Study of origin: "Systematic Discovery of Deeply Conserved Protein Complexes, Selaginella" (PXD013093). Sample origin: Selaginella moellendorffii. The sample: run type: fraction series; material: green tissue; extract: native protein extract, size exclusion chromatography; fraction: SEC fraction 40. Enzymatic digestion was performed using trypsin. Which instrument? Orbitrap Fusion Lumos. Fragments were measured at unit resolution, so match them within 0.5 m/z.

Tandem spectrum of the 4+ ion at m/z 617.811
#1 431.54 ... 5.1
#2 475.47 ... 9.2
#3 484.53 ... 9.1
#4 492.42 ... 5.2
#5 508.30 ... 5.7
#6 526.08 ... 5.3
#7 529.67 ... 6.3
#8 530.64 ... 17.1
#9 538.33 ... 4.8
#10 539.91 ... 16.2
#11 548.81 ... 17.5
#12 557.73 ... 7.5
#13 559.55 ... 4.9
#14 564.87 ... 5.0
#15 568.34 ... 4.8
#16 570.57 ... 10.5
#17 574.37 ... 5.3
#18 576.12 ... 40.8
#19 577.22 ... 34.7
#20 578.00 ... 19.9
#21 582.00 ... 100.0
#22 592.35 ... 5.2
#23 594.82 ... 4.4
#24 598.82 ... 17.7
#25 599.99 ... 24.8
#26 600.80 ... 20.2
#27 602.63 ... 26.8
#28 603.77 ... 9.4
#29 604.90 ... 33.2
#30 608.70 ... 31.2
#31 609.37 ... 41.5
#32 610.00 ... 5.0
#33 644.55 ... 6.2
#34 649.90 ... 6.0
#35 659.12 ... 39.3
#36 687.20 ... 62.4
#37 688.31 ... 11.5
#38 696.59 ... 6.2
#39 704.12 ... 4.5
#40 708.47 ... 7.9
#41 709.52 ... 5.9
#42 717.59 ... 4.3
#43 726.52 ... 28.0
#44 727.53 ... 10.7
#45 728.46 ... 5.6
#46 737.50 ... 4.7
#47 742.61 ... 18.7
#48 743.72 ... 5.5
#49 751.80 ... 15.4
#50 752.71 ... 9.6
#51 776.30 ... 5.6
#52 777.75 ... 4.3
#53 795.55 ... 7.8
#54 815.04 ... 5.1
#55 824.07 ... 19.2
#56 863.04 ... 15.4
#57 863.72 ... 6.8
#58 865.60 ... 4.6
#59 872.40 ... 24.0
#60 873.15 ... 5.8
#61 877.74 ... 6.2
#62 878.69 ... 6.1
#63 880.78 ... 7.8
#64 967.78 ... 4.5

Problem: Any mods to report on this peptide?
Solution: No.

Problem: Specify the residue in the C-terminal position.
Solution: Residue: lysine (K).

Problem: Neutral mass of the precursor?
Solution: Using (m/z − 1.00728) × 4, the mass is 2467.215 Da.

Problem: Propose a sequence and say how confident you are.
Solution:
1. FGHPVSTPGSEGYGIVHAVGDGVTK: almost certain

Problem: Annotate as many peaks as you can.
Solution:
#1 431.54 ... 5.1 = n/a
#2 475.47 ... 9.2 = n/a
#3 484.53 ... 9.1 = b10^2
#4 492.42 ... 5.2 = n/a
#5 508.30 ... 5.7 = n/a
#6 526.08 ... 5.3 = n/a
#7 529.67 ... 6.3 = n/a
#8 530.64 ... 17.1 = y16^3
#9 538.33 ... 4.8 = b5
#10 539.91 ... 16.2 = n/a
#11 548.81 ... 17.5 = b11^2 or y11^2
#12 557.73 ... 7.5 = n/a
#13 559.55 ... 4.9 = n/a
#14 564.87 ... 5.0 = n/a
#15 568.34 ... 4.8 = n/a
#16 570.57 ... 10.5 = n/a
#17 574.37 ... 5.3 = n/a
#18 576.12 ... 40.8 = y6
#19 577.22 ... 34.7 = n/a
#20 578.00 ... 19.9 = n/a
#21 582.00 ... 100.0 = y18^3
#22 592.35 ... 5.2 = n/a
#23 594.82 ... 4.4 = n/a
#24 598.82 ... 17.7 = b18^3
#25 599.99 ... 24.8 = n/a
#26 600.80 ... 20.2 = n/a
#27 602.63 ... 26.8 = n/a
#28 603.77 ... 9.4 = n/a
#29 604.90 ... 33.2 = n/a
#30 608.70 ... 31.2 = n/a
#31 609.37 ... 41.5 = n/a
#32 610.00 ... 5.0 = n/a
#33 644.55 ... 6.2 = n/a
#34 649.90 ... 6.0 = n/a
#35 659.12 ... 39.3 = b13^2
#36 687.20 ... 62.4 = y14^2 or b14^2
#37 688.31 ... 11.5 = n/a
#38 696.59 ... 6.2 = n/a
#39 704.12 ... 4.5 = n/a
#40 708.47 ... 7.9 = n/a
#41 709.52 ... 5.9 = n/a
#42 717.59 ... 4.3 = n/a
#43 726.52 ... 28.0 = b7
#44 727.53 ... 10.7 = b7 iso1
#45 728.46 ... 5.6 = n/a
#46 737.50 ... 4.7 = n/a
#47 742.61 ... 18.7 = y15-H2O^2
#48 743.72 ... 5.5 = n/a
#49 751.80 ... 15.4 = y15^2
#50 752.71 ... 9.6 = n/a
#51 776.30 ... 5.6 = n/a
#52 777.75 ... 4.3 = n/a
#53 795.55 ... 7.8 = n/a
#54 815.04 ... 5.1 = n/a
#55 824.07 ... 19.2 = n/a
#56 863.04 ... 15.4 = y18-H2O^2
#57 863.72 ... 6.8 = n/a
#58 865.60 ... 4.6 = n/a
#59 872.40 ... 24.0 = y18^2
#60 873.15 ... 5.8 = n/a
#61 877.74 ... 6.2 = n/a
#62 878.69 ... 6.1 = n/a
#63 880.78 ... 7.8 = n/a
#64 967.78 ... 4.5 = n/a

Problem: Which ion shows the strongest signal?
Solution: m/z 582.00 = y18^3; the last 18 residues (PGSEGYGIVHAVGDGVTK), charge 3+.